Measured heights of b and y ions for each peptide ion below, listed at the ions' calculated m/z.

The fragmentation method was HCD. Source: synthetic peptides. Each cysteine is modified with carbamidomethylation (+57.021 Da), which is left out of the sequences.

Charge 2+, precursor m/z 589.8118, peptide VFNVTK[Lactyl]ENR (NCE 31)
175.119; 48 <y1> | 247.144; 72 <b2> | 289.162; 13 <y2> | 361.187; 75 <b3> | 418.204; 23 <y3>
460.255; 16 <b4> | 466.743; 8 <y7^2> | 540.278; 10 <y8^2> | 618.321; 11 <y4> | 719.368; 97 <y5>
818.437; 34 <y6> | 932.480; 100 <y7> | 1079.548; 11 <y8>

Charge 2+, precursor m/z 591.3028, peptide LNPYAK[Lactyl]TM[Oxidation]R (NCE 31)
175.119; 14 <y1> | 228.134; 32 <b2> | 322.154; 4 <y2> | 325.187; 1 <b3> | 347.681; 1 <y5^2>
380.205; 1 <b6^2> | 423.202; 13 <y3> | 429.213; 4 <y6^2> | 477.739; 100 <y7^2> | 488.250; 1 <b4>
534.761; 1 <y8^2> | 623.318; 15 <y4> | 694.355; 43 <y5> | 759.404; 1 <b6> | 857.419; 19 <y6>
860.451; 1 <b7> | 954.471; 38 <y7> | 1007.487; 1 <b8> | 1068.514; 2 <y8>

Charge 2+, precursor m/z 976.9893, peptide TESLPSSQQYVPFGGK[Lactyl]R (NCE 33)
175.119; 28 <y1> | 231.098; 26 <b2> | 318.130; 18 <b3> | 733.399; 100 <y6> | 832.468; 20 <y7>
995.531; 25 <y8> | 1123.589; 20 <y9> | 1425.712; 10 <y12> | 1522.765; 50 <y13>

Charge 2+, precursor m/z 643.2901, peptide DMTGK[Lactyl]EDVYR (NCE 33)
175.119; 100 <y1> | 247.075; 15 <b2> | 338.182; 8 <y2> | 348.122; 6 <b3> | 437.251; 17 <y3>
441.222; 5 <y6^2> | 552.278; 16 <y4> | 681.320; 40 <y5> | 881.436; 14 <y6> | 938.458; 49 <y7>
1039.505; 49 <y8>

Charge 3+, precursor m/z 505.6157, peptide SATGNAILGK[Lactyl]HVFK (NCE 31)
147.113; 100 <y1> | 159.076; 97 <b2> | 197.128; 9 <y3^2> | 265.658; 4 <y4^2> | 294.181; 15 <y2>
393.250; 4 <y3> | 394.227; 3 <y6^2> | 431.188; 13 <b5> | 450.769; 15 <y7^2> | 507.311; 4 <y8^2>
530.309; 8 <y4> | 542.829; 9 <y9^2> | 599.851; 9 <y10^2> | 611.333; 2 <b12^2> | 615.310; 6 <b7>
628.362; 4 <y11^2> | 678.885; 20 <y12^2> | 684.867; 1 <b13^2> | 728.394; 5 <b8> | 730.425; 5 <y5>
785.415; 2 <b9> | 787.446; 45 <y6> | 900.530; 70 <y7> | 1013.614; 11 <y8> | 1084.651; 4 <y9>
1198.694; 2 <y10>

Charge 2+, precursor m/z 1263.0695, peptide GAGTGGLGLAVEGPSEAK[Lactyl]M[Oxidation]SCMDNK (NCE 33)
261.156; 100 <y2> | 287.135; 30 <b4> | 376.183; 43 <y3> | 507.223; 46 <y4> | 755.405; 34 <b10>
1542.623; 61 <y13>

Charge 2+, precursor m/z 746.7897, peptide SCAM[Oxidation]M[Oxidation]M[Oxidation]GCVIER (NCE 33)
175.119; 100 <y1> | 304.162; 68 <y2> | 417.246; 55 <y3> | 516.314; 23 <y4> | 676.345; 16 <y5>
733.366; 16 <y6>

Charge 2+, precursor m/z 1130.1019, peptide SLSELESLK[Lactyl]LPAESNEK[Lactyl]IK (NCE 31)
147.113; 6 <y1> | 201.123; 4 <b2> | 260.197; 3 <y2> | 288.155; 2 <b3> | 417.198; 9 <b4>
460.313; 5 <y3> | 530.282; 7 <b5> | 589.356; 3 <y4> | 659.325; 6 <b6> | 703.398; 4 <y5>
735.390; 1 <b13^2> | 746.357; 7 <b7> | 790.430; 12 <y6> | 859.441; 12 <b8> | 919.473; 5 <y7>
990.510; 1 <y8> | 1000.507; 8 <b17^2> | 1059.557; 9 <b9> | 1087.563; 100 <y9> | 1172.641; 2 <b10>
1200.647; 38 <y10> | 1340.731; 1 <b12> | 1400.763; 16 <y11> | 1513.847; 3 <y12> | 1600.879; 7 <y13>
1729.922; 1 <y14> | 1843.006; 1 <y15>

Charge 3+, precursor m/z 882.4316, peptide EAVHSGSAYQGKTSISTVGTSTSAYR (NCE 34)
175.119; 87 <y1> | 300.155; 23 <b3> | 338.182; 100 <y2> | 409.219; 62 <y3> | 437.214; 13 <b4>
496.251; 51 <y4> | 524.246; 82 <b5> | 581.268; 51 <b6> | 597.299; 13 <y5> | 684.331; 68 <y6>
739.337; 23 <b8> | 802.389; 9 <b16^2> | 852.913; 9 <b17^2> | 941.469; 19 <y9>

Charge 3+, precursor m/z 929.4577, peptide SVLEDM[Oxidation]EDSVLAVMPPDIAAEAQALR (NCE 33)
175.119; 8 <y1> | 187.108; 6 <b2> | 288.203; 3 <y2> | 558.336; 8 <y5> | 577.812; 8 <y11^2>
626.338; 80 <y12^2> | 687.378; 5 <y6> | 758.416; 10 <y7> | 829.453; 20 <y8> | 935.366; 9 <b8>
942.537; 13 <y9> | 1022.398; 5 <b9> | 1057.564; 11 <y10> | 1121.467; 13 <b10> | 1154.616; 28 <y11>
1251.669; 100 <y12> | 1305.588; 3 <b12> | 1382.710; 12 <y13> | 1481.778; 4 <y14>

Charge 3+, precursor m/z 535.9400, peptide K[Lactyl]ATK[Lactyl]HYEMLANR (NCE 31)
175.119; 52 <y1> | 237.145; 7 <y4^2> | 272.160; 59 <b2> | 289.162; 12 <y2> | 302.665; 3 <y5^2>
355.695; 41 <b5^2> | 360.199; 54 <y3> | 373.208; 20 <b3> | 437.227; 18 <b6^2> | 448.718; 3 <y7^2>
473.283; 68 <y4> | 501.748; 36 <b7^2> | 517.248; 98 <y8^2> | 567.268; 5 <b8^2> | 573.324; 13 <b4>
604.324; 96 <y5> | 617.306; 35 <y9^2> | 623.810; 7 <b9^2> | 659.329; 9 <b10^2> | 667.830; 74 <y10^2>
703.348; 100 <y11^2> | 710.383; 33 <b5> | 716.350; 5 <b11^2> | 733.366; 93 <y6> | 873.446; 4 <b6>
896.429; 91 <y7> | 1002.489; 8 <b7> | 1033.488; 50 <y8> | 1133.530; 6 <b8> | 1233.604; 4 <y9>

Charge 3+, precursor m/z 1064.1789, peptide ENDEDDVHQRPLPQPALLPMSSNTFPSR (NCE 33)
175.119; 16 <y1> | 359.204; 9 <y3> | 361.185; 16 <y6^2> | 562.264; 7 <y10^2> | 607.320; 5 <y5>
837.379; 12 <b14^2> | 885.906; 6 <b15^2> | 895.427; 11 <y8> | 921.424; 29 <b16^2> | 954.344; 9 <b8>
977.966; 12 <b17^2> | 1026.467; 8 <y9> | 1055.067; 11 <y19^2> | 1119.097; 9 <y20^2> | 1123.520; 100 <y10>
1187.626; 28 <y21^2> | 1236.604; 19 <y11> | 1237.160; 6 <y22^2> | 1349.688; 9 <y12> | 1448.640; 6 <b12>
1517.778; 22 <y14> | 1673.751; 6 <b14>